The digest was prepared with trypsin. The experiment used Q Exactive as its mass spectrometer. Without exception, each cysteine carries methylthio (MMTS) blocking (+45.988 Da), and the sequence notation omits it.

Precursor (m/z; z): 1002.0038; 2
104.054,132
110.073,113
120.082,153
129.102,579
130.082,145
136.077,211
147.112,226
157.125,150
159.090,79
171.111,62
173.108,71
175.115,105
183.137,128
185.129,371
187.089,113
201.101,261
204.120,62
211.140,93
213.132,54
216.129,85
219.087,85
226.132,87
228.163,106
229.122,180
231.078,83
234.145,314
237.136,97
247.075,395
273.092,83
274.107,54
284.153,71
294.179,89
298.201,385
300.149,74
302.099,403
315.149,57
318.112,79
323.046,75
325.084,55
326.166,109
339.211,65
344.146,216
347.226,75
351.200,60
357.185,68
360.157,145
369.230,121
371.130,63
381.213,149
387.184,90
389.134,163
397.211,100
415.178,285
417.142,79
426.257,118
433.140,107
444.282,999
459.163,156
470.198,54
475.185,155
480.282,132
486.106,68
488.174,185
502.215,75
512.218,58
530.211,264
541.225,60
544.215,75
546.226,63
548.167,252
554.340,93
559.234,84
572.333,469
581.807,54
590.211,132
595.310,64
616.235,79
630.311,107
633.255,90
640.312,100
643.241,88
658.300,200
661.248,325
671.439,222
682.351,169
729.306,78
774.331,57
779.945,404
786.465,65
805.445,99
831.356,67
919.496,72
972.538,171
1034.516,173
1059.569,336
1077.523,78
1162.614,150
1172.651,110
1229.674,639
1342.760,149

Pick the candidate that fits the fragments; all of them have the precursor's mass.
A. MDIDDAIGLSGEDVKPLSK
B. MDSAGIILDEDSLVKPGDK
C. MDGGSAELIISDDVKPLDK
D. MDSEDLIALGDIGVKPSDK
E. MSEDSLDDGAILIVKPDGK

A, namely MDIDDAIGLSGEDVKPLSK.

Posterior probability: 99%
Peak labels:
ion	m/z
M immonium	104.054
y1-H2O	129.102
y1	147.112
y2	234.145
b2	247.075
internal DDA	302.099
internal DID	344.146
y3	347.226
b3	360.157
y4	444.282
b4	475.185
b5	590.211
a6	633.255
b6-H2O	643.241
b6	661.248
y6	671.439
b7	774.331
y7	786.465
b8	831.356
y9	972.538
y10	1059.569
y11	1172.651
y12	1229.674
y13	1342.760